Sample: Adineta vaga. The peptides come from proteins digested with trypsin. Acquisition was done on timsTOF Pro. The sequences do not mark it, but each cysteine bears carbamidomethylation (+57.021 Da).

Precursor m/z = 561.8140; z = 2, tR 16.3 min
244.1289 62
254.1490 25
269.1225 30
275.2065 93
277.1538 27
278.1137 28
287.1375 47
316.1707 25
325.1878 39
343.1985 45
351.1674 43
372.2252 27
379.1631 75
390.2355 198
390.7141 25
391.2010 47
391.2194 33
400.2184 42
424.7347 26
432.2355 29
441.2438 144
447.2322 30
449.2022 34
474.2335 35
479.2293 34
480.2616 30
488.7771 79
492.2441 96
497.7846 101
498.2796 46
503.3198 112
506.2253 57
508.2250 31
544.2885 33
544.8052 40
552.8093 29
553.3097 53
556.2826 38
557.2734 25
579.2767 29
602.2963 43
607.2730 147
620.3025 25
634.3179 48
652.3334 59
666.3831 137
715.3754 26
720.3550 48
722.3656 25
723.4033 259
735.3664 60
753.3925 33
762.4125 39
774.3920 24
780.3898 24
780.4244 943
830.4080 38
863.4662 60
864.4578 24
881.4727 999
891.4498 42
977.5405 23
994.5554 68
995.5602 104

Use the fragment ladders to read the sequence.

The precursor at m/z 561.8140, charge 2+, has a neutral mass of 1121.613 Da.

y ions in order from the C-terminus, measured from water plus a proton (19.018):
y2 275.2065: +256.1887 = a mass that would fit K + K
y3 390.2355: +115.0290 = D
y4 503.3198: +113.0843 = L/I
y5 666.3831: +163.0633 = Y
y6 723.4033: +57.0202 = G
y7 780.4244: +57.0211 = G
y8 881.4727: +101.0483 = T
y9 994.5554: +113.0827 = L/I
Between the last y ion and the whole peptide (MH+): 128.07 = maybe Q, or A + G; order not shown

b series, read from the N-terminus, beginning at a proton (1.007):
b(n) 343.1985: +342.1912 = maybe R + W; order not shown
b(n) 400.2184: +57.0199 = G
b(n) 620.3025: +220.0841 = maybe G + Y; order not shown

Reading, N- to C-terminus: [128.07]LTGGYLD[256.1887] (unresolved stretches are given as masses). L is written for L/I.

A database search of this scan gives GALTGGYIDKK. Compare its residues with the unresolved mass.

128.07 = GA (calculated 128.059)
256.1887 = KK (calculated 256.190)
Peptide mass: 1121.608 Da (calculated).

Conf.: 0.99
Assigned peaks:
int. DK	244.1289
y2	275.2065
int. YI	277.1538
int. GGY	278.1137
b4-H2O	325.1878
b4	343.1985
y3-H2O	372.2252
int. TGGY	379.1631
y3	390.2355
y7++	390.7141
b5	400.2184
y8-H2O++	432.2355
y8++	441.2438
int. GYID	449.2022
y9-H2O++	488.7771
y9++	497.7846
y4	503.3198
p-H2O++	552.8093
b7-H2O	602.2963
b7	620.3025
y5	666.3831
b8-H2O	715.3754
y6	723.4033
y7-H2O	762.4125
y7	780.4244
b9-H2O	830.4080
y8-H2O	863.4662
y8-NH3	864.4578
y8	881.4727
y9-NH3	977.5405
y9	994.5554